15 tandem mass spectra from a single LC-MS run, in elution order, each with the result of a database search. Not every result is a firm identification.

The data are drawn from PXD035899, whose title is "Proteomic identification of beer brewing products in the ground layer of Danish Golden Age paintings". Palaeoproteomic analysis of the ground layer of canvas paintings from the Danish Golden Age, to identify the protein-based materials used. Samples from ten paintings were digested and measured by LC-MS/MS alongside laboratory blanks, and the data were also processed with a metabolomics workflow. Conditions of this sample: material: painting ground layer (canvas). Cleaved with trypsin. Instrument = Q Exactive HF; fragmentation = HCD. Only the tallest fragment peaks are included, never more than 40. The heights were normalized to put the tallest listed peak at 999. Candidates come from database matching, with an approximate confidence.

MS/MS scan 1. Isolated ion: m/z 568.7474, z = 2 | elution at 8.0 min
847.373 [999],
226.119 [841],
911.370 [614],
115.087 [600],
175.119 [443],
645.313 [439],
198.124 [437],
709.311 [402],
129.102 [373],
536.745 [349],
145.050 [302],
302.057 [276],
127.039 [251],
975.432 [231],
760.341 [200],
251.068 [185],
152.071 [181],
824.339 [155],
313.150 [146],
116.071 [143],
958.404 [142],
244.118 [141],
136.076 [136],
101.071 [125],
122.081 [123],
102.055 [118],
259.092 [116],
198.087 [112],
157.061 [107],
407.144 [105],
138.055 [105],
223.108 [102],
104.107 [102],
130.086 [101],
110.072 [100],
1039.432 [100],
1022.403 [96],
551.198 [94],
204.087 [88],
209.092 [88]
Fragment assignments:
175.12  y1 +R
709.31  y5
824.34  y6 +D
911.37  y7 +S
1039.43  y8 +Q
226.12  b2 +PQ
313.15  b3 +S
645.31  y5-CH4SO
760.34  y6-CH4SO
847.37  y7-CH4SO
975.43  y8-CH4SO
1022.40  y8-NH3
209.09  b2-NH3
198.12  a2
536.75  prec-CH4SO^2+
101.07  imm Q
Sequences that fit:
  PQSDC[+57.0215]QVM[+15.9949]R (almost certain, 99%)
Modified residues: carbamidomethylation on C5 and oxidation on M8
Molecular formula: C43H73N15O17S2
Theoretical neutral mass: 1135.4750 Da
Explained intensity: 58%
Cleavages seen: 5 of 8

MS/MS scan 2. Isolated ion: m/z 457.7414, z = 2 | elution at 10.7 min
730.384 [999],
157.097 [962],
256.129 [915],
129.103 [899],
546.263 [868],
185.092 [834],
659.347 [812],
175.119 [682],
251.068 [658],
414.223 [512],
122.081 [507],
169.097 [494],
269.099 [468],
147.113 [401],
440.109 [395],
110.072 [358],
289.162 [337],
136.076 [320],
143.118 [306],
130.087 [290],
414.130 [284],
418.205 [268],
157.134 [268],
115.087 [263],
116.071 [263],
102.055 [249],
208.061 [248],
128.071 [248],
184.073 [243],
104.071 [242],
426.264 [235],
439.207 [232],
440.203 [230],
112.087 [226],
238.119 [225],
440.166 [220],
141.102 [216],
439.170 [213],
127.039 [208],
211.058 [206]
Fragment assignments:
175.12  y1 +R
289.16  y2 +N
418.21  y3 +E
546.26  y4 +Q
659.35  y5 +I
730.38  y6 +A
414.22  y7^2+ +P
185.09  b2 +SP
256.13  b3 +A
238.12  b3-H2O
157.10  a2
141.10  internal-PA-CO
169.10  internal-PA
102.06  imm E
112.09  imm R-NH3
Sequences that fit:
  SPAIQENR (almost certain, 99%)
Modified residues: none
Molecular formula: C37H63N13O14
Theoretical neutral mass: 913.4617 Da
Explained intensity: 51%
Cleavages seen: 7 of 7

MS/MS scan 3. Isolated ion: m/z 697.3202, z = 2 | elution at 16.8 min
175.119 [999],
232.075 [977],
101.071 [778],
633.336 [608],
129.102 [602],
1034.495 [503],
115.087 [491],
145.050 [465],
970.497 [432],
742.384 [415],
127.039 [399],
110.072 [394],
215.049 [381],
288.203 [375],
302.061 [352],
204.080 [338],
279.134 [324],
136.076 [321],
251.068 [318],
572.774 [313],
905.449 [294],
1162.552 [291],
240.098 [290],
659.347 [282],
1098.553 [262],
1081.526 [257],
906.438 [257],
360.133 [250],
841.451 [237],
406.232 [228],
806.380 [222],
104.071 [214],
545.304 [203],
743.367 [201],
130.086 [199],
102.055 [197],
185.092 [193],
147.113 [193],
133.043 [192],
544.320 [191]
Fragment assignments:
175.12  y1 +R
288.20  y2 +L
544.32  y4 +QQ
659.35  y5 +D
806.38  y6 +M[+15.9949]
905.45  y7 +V
1034.50  y8 +Q[+0.9840]
1162.55  y9 +Q
232.08  b2 +AC[+57.0215]
360.13  b3 +Q
742.38  y6-CH4SO
841.45  y7-CH4SO
970.50  y8-CH4SO
1098.55  y9-CH4SO
572.77  y9-H2O^2+
204.08  a2
101.07  imm Q
133.04  imm C(cam)
Sequences that fit:
  AC[+57.0215]QQ[+0.9840]VM[+15.9949]DQQLR (almost certain, 98%)
Modified residues: carbamidomethylation on C2, deamidation on Q4 and oxidation on M6
Molecular formula: C54H92N18O21S2
Theoretical neutral mass: 1392.6126 Da
Explained intensity: 51%
Cleavages seen: 8 of 10

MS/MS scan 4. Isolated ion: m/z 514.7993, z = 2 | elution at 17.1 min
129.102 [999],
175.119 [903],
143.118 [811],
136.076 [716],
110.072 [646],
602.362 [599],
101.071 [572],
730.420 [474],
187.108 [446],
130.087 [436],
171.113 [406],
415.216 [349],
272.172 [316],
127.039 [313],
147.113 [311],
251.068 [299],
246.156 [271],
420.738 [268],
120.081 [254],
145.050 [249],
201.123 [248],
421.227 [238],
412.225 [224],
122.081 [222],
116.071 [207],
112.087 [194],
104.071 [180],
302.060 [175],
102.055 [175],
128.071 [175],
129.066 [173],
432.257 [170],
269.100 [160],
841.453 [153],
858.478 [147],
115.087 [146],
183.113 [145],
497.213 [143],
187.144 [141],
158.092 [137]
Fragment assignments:
175.12  y1 +R
246.16  y2 +A
432.26  y3 +K[+58.0055]
602.36  y5 +GL
730.42  y6 +Q
858.48  y7 +Q
171.11  b2 +GL
158.09  y1-NH3
841.45  y7-NH3
421.23  y7-NH3^2+
143.12  a2
101.07  imm Q
112.09  imm R-NH3
Sequences that fit:
  GLQQGLK[+58.0055]AR (more likely than not, 75%)

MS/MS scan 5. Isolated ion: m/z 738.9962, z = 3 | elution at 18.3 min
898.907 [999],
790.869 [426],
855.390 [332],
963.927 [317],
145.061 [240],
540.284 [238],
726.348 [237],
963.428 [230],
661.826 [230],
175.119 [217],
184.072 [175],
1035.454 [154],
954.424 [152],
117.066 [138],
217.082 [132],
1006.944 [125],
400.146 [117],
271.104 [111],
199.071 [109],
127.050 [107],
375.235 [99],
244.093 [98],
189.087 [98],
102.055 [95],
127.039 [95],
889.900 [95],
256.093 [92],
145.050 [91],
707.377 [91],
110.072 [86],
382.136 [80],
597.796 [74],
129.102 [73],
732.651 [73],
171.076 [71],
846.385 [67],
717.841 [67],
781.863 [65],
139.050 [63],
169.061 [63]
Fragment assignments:
175.12  y1 +R
375.24  y3 +TV
540.28  y8^2+
597.80  y9^2+ +D
661.83  y10^2+ +Q
726.35  y11^2+ +E
790.87  y12^2+ +E
855.39  y13^2+ +E
898.91  y14^2+ +S
963.43  y15^2+ +E
1006.94  y16^2+ +S
1035.45  y17^2+ +G
145.06  b2 +GS
717.84  y11-NH3^2+
781.86  y12-H2O^2+
846.39  y13-H2O^2+
889.90  y14-H2O^2+
954.42  y15-H2O^2+
127.05  b2-H2O
184.07  b3-H2O
271.10  b4-H2O
400.15  b5-H2O
117.07  a2
732.65  prec-H2O^3+
189.09  internal-SE-CO
199.07  internal-SE-H2O
217.08  internal-SE
244.09  internal-QD
102.06  imm E
963.93  y15^2+ isotope
Sequences that fit:
  GSGSESEEEQDQQRYETVR at M+1 (almost certain, 99%)
Modified residues: none
Molecular formula: C87H136N28O40
Theoretical neutral mass: 2212.9469 Da
Explained intensity: 87%
Cleavages seen: 12 of 18

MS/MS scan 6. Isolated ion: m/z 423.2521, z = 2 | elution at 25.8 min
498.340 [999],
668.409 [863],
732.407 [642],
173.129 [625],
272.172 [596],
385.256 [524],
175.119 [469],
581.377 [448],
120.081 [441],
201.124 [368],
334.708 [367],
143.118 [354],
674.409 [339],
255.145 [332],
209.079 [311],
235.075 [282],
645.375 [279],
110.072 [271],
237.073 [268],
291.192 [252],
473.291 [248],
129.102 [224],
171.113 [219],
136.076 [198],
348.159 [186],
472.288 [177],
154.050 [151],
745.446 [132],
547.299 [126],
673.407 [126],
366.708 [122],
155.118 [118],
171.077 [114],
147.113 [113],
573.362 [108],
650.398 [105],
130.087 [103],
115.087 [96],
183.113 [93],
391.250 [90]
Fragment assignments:
175.12  y1 +R
272.17  y2 +P
385.26  y3 +L
498.34  y4 +I
645.38  y5 +M[+15.9949]
732.41  y6 +S
366.71  y6^2+
201.12  b2 +IS
348.16  b3 +M[+15.9949]
255.15  y2-NH3
581.38  y5-CH4SO
668.41  y6-CH4SO
334.71  y6-CH4SO^2+
183.11  b2-H2O
173.13  a2
391.25  prec-CH4SO^2+
235.08  internal-SM[+15.9949]
Sequences that fit:
  ISM[+15.9949]ILPR (almost certain, 99%)
Modified residues: oxidation on M3
Molecular formula: C37H68N10O10S
Theoretical neutral mass: 844.4841 Da
Explained intensity: 61%
Cleavages seen: 6 of 6

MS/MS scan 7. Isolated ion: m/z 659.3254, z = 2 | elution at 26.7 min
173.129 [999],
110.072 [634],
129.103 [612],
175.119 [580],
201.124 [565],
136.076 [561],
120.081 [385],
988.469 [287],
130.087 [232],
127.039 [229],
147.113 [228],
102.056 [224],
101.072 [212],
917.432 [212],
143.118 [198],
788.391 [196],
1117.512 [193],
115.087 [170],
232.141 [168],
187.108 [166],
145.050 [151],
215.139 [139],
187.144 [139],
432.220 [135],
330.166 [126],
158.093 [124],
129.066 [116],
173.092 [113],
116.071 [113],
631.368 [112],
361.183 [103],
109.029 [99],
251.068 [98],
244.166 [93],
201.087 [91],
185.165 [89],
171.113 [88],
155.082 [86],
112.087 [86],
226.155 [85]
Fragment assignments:
175.12  y1 +R
232.14  y2 +G
361.18  y3 +E
432.22  y4 +A
788.39  y7 +Q[+0.9840]NL
917.43  y8 +Q[+0.9840]
988.47  y9 +A
1117.51  y10 +E
201.12  b2 +SL
330.17  b3 +E
158.09  y1-NH3
173.13  a2
102.06  imm E
112.09  imm R-NH3
Sequences that fit:
  SLEAQ[+0.9840]Q[+0.9840]NLAEGR (about even, 55%)
  SLEAQ[+0.9840]QN[+0.9840]LAEGR (about even, 40%)
Positional isomers that this scan does not fully resolve.

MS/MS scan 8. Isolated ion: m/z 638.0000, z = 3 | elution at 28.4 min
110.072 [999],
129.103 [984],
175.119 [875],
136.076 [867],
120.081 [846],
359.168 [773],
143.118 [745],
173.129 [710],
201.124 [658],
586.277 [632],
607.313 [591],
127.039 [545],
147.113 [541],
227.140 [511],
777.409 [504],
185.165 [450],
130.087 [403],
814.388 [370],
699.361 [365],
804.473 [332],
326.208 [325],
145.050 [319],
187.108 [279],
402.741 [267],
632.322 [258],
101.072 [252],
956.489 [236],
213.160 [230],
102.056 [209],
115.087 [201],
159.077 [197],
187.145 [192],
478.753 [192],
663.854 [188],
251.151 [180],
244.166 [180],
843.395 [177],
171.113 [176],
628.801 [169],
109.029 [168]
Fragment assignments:
175.12  y1 +R
586.28  y5
699.36  y6 +L
814.39  y7 +D
478.75  y8^2+ +K[+14.0157]
777.41  y14^2+
359.17  b3 +RSD
843.40  b8
956.49  b9 +L
607.31  b11^2+ +K[+14.0157]D
663.85  b12^2+ +L
632.32  prec-NH3^3+
Sequences that fit:
  RSDPNSSVLK[+14.0157]DLPGC[+57.0215]PR (about even, 40%)

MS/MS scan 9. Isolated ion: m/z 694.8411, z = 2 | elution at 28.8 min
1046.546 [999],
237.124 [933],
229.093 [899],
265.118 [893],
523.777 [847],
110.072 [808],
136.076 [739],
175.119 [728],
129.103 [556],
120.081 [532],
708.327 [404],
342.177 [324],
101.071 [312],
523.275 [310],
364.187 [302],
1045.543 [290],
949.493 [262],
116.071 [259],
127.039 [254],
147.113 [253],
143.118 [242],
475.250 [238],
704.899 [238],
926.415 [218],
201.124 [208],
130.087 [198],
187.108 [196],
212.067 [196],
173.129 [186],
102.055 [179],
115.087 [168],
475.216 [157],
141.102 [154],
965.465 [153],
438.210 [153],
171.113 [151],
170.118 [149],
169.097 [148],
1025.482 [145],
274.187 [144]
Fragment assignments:
116.07  y1 +P
438.21  y4 +HQG
926.42  y8
1025.48  y9 +V
265.12  b2 +TY
364.19  b3 +V
237.12  a2
101.07  imm Q
110.07  imm H
136.08  imm Y
Sequences that fit:
  TYVVSQIC[+57.0215]HQGP (more likely than not, 80%)

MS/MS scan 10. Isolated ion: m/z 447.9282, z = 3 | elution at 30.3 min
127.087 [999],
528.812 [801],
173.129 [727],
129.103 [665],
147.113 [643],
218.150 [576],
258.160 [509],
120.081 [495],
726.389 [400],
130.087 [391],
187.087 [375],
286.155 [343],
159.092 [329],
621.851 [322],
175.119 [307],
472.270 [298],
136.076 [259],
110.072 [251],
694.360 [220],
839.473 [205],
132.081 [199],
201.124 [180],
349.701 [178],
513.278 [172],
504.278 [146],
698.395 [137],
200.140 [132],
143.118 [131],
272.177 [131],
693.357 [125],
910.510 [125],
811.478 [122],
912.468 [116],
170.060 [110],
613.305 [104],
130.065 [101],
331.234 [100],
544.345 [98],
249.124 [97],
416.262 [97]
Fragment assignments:
147.11  y1 +K
218.15  y2 +A
331.23  y3 +I
544.35  y5 +NV
472.27  y9^2+
528.81  y10^2+ +L
621.85  y11^2+ +W
286.16  b2 +VW
912.47  b8
129.10  y1-H2O
130.09  y1-NH3
200.14  y2-H2O
201.12  y2-NH3
258.16  a2
159.09  imm W
Sequences that fit:
  VWLAGRN[+0.9840]NVIAK (highly likely, 85%)
  VWLAGRNN[+0.9840]VIAK (less likely, 10%)
Positional isomers that this scan does not fully resolve.
Modified residues: deamidation on N7
Molecular formula: C61H100N18O16
Theoretical neutral mass: 1340.7565 Da
Explained intensity: 47%
Cleavages seen: 8 of 11

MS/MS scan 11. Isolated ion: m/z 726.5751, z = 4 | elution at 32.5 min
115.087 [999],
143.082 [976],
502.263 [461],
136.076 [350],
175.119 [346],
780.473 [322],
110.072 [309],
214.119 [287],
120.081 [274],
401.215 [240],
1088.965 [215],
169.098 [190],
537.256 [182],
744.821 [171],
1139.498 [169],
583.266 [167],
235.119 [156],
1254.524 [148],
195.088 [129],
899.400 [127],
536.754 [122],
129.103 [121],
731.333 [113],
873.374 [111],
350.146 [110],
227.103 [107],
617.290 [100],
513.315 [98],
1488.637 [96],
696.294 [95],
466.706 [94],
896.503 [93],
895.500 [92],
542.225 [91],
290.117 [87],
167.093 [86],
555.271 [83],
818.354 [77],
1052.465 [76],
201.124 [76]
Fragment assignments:
175.12  y1 +R
401.22  y3 +PE
502.26  y4 +T
617.29  y5 +D
731.33  y6 +N
1052.47  y9 +GTY
1139.50  y10 +S
1254.52  y11 +D
696.29  y12^2+ +H
1488.64  y13 +P
744.82  y13^2+
818.35  y14^2+ +F
1088.97  y18^2+
143.08  b2 +AA
214.12  b3 +A
115.09  a2
167.09  internal-GH-CO
195.09  internal-GH
227.10  internal-PE
235.12  internal-HP
290.12  internal-AAM[+15.9949]
350.15  internal-PHD
542.23  internal-PEWE
110.07  imm H
120.08  imm F
136.08  imm Y
Sequences that fit:
  AAAAM[+15.9949]VGHPEWEFPHDSGTYNDTPER at M+2 (almost certain, 98%)
Modified residues: oxidation on M5
Molecular formula: C126H177N35O43S
Theoretical neutral mass: 2900.2460 Da
Explained intensity: 77%
Cleavages seen: 14 of 25

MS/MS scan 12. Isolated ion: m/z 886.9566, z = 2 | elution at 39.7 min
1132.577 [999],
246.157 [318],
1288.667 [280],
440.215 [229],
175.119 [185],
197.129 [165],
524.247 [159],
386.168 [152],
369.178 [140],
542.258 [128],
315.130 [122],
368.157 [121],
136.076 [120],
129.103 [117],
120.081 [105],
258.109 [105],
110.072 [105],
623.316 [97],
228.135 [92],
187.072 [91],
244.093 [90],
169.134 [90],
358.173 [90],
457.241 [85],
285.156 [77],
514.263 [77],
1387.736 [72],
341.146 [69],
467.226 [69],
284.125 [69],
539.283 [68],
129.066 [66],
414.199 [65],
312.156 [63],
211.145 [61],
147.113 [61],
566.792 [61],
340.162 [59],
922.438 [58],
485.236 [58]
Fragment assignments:
175.12  y1 +R
246.16  y2 +A
922.44  y8
1132.58  y10 +PL
566.79  y10^2+
1288.67  y12 +GV
1387.74  y13 +V
129.07  b2 +AG
258.11  b3 +E
315.13  b4 +G
386.17  b5 +A
485.24  b6 +V
542.26  b7 +G
368.16  b5-H2O
467.23  b6-H2O
524.25  b7-H2O
623.32  b8-H2O
358.17  a5
457.24  a6
514.26  a7
169.13  internal-VP-CO
187.07  internal-GE
197.13  internal-VP
211.15  internal-PL
228.14  internal-GAV
244.09  internal-GEG
285.16  internal-GAVG
120.08  imm F
Sequences that fit:
  AGEGAVGVPLFQAQSDAR (more likely than not, 75%)

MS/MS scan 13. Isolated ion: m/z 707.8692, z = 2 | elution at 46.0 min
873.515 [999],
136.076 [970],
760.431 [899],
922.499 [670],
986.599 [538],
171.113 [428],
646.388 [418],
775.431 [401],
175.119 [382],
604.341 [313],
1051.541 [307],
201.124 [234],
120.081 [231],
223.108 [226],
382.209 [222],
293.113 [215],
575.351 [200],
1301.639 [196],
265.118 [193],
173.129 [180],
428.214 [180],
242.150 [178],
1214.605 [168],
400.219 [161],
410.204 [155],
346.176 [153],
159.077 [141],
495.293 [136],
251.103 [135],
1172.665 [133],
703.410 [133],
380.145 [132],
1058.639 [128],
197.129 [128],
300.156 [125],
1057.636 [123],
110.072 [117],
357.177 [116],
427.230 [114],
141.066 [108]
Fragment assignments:
175.12  y1 +R
575.35  y5
646.39  y6 +A
775.43  y7 +E
922.50  y8 +F
1051.54  y9 +Q[+0.9840]
1214.61  y10 +Y
1301.64  y11 +S
201.12  b2 +IS
346.18  b3-H2O
173.13  a2
141.07  internal-AS-H2O
159.08  internal-AS
223.11  internal-SY-CO
251.10  internal-SY
265.12  internal-YQ[+0.9840]-CO
293.11  internal-YQ[+0.9840]
380.15  internal-SYQ[+0.9840]
120.08  imm F
136.08  imm Y
Sequences that fit:
  ISYQ[+0.9840]FEASSLLR (almost certain, 99%)
Modified residues: deamidation on Q4
Molecular formula: C64H99N15O21
Theoretical neutral mass: 1413.7140 Da
Explained intensity: 52%
Cleavages seen: 8 of 11
Source protein: Serpin-Z4 (PAZ1, P06293)
Position in protein: 291-302

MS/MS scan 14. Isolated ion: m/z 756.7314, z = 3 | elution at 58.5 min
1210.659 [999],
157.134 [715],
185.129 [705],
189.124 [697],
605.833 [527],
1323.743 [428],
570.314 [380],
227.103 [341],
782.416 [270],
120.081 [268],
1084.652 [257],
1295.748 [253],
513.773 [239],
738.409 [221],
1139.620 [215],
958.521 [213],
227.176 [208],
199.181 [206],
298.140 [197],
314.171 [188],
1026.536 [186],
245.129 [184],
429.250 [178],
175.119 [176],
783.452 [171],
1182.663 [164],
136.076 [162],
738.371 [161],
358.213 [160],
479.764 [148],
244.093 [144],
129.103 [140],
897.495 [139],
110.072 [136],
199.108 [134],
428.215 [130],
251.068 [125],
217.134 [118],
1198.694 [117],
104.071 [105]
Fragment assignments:
175.12  y1 +R
958.52  y17^2+
199.11  b2 +TP
738.41  b14^2+
1026.54  y19-H2O^2+
120.08  imm F
Sequences that fit:
  TPPGFLTAPPSRRPSSRAGC[+57.0215]R (less likely, 20%)
  QFSM[+15.9949]YILLPEAPGGLSSLAEK at M+1 (less likely, 15%)
The evidence is split between these peptides.

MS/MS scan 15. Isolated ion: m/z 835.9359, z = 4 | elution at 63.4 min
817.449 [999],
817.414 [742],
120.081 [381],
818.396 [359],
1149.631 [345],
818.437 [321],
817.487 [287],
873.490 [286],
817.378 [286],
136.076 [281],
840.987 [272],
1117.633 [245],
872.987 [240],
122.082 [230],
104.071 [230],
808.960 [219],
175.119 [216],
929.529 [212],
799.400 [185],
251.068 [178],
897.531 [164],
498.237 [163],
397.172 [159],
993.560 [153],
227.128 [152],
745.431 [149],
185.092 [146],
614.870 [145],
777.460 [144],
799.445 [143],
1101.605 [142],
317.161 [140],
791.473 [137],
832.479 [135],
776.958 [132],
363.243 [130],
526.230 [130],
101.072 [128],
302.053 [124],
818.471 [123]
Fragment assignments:
175.12  y1 +R
363.24  y6^2+
614.87  y10^2+
808.96  y13^2+ +QM[+15.9949]I
872.99  y14^2+ +Q
929.53  y15^2+ +L
993.56  y16^2+ +Q
1149.63  y19^2+ +PSQ
526.23  b5
776.96  y13-CH4SO^2+
840.99  y14-CH4SO^2+
897.53  y15-CH4SO^2+
1117.63  y19-CH4SO^2+
101.07  a2
498.24  a5
120.08  imm F
136.08  imm Y
777.46  y13-CH4SO^2+ isotope
873.49  y14^2+ isotope
Sequences that fit:
  AGSFYPSETTPSQQLQQM[+15.9949]IFWGIPALLRR at M+2 (highly likely, 90%)
Modified residues: oxidation on M18
Molecular formula: C152H232N40O43S
Theoretical neutral mass: 3337.6918 Da
Explained intensity: 43%
Cleavages seen: 9 of 28